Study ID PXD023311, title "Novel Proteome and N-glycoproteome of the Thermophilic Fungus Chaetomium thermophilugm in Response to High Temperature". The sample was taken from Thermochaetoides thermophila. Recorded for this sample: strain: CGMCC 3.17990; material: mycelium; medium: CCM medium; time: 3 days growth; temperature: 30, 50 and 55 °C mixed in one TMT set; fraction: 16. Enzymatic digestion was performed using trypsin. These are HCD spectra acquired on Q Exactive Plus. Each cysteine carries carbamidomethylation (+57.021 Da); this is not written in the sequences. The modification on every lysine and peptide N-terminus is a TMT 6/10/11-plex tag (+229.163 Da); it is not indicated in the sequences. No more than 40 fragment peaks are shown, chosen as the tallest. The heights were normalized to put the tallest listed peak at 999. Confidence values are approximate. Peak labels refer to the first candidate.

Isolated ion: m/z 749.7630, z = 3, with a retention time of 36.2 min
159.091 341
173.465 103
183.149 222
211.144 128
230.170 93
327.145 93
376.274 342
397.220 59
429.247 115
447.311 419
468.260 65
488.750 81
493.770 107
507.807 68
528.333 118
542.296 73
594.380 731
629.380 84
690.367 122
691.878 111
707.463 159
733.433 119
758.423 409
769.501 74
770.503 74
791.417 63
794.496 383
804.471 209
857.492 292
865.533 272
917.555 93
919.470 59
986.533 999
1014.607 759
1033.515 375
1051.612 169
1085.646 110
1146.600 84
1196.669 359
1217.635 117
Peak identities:
- 376.274: y1
- 447.311: y2
- 594.380: y3
- 707.463: y4
- 794.496: y5
- 865.533: y6
- 1051.612: y7
- 528.333: b4
- 629.380: b5
- 758.423: b6
- 857.492: b7
- 986.533: b8
- 1196.669: b10
- 183.149: internal-PI-CO
- 211.144: internal-PI
- 397.220: internal-PIW
- 468.260: internal-PIWA
- 159.091: imm W
- 230.170: whole tag
Potential peptides:
- AAGVTEVEPIWASLFAK, probability 0.99
Modified residues: only the fixed ones
Theoretical neutral mass: 2246.2717 Da
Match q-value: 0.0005
Protein match: Large ribosomal subunit protein P1 (CTHT_0063710, G0SEG9)
Neutral mass: 2246.267 Da
Stretches of unproven order: A1-V4, P9-I10